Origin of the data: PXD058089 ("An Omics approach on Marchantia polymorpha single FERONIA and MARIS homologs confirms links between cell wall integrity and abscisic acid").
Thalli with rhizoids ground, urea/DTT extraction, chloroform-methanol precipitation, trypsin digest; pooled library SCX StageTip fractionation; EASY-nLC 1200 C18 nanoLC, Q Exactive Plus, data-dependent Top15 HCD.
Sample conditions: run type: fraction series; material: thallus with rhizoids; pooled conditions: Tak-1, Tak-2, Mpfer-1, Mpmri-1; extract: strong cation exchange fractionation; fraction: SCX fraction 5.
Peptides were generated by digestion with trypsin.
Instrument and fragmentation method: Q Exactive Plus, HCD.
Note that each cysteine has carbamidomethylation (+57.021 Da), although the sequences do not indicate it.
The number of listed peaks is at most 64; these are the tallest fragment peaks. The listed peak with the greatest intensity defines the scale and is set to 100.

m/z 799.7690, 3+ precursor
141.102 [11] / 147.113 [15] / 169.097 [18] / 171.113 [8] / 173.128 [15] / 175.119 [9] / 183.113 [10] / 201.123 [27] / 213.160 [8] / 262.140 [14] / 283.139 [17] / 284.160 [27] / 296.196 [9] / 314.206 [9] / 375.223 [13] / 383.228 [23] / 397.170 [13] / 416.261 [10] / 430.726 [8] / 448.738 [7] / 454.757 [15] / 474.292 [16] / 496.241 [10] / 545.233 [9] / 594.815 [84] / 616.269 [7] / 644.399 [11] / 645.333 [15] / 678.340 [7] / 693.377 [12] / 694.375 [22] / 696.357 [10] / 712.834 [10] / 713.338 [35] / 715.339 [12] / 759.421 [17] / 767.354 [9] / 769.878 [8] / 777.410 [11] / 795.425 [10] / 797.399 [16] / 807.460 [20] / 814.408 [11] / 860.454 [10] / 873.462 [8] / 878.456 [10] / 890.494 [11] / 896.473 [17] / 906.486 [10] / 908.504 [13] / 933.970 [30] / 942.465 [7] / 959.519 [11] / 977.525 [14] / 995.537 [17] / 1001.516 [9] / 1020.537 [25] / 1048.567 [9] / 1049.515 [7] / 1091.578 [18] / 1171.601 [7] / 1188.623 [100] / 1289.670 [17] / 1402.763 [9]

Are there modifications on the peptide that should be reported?
No modification to report.

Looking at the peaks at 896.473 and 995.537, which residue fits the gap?
The difference is 99.064, which corresponds to valine (V), residue mass 99.068.

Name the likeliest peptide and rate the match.
LSTPPSDVVVLTPANFDAVVLDK
How sure: confident, 99%
Other contenders: none

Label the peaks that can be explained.
mz,ion
141.102,int. PA-CO
147.113,y1+
169.097,int. PA
171.113,int. AV
173.128,a2+
183.113,b2-H2O+
201.123,b2+
213.160,int. VL
262.140,y2+
283.139,int. PAN
284.160,b3-H2O+
296.196,int. VLT-H2O
314.206,int. VLT
375.223,y3+
383.228,int. LTPA
397.170,int. PPSD
474.292,y4+
496.241,int. PPSDV
545.233,int. PANFD
594.815,y11++
616.269,int. PANFDA
644.399,y6+
645.333,y12++
693.377,y13-NH3++
759.421,y7+
797.399,b8+
878.456,b9-H2O+
896.473,b9+
906.486,y8+
977.525,b10-H2O+
995.537,b10+
1020.537,y9+
1048.567,y20++
1091.578,y10+
1171.601,y11-NH3+
1188.623,y11+
1289.670,y12+
1402.763,y13+

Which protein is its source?
protein disulfide-isomerase (AXG93_763s1270, A0A176WRD3), residues 140 to 162.

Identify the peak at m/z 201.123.
m/z 201.123 = b2+; the first 2 residues (LS), charge 1+.

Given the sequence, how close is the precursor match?
theoretical_mz=799.7686; error=+0.5 ppm.

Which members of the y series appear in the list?
y1, y2, y3, y4, y6, y7, y8, y9, y10, y11, y12, y13 and y20.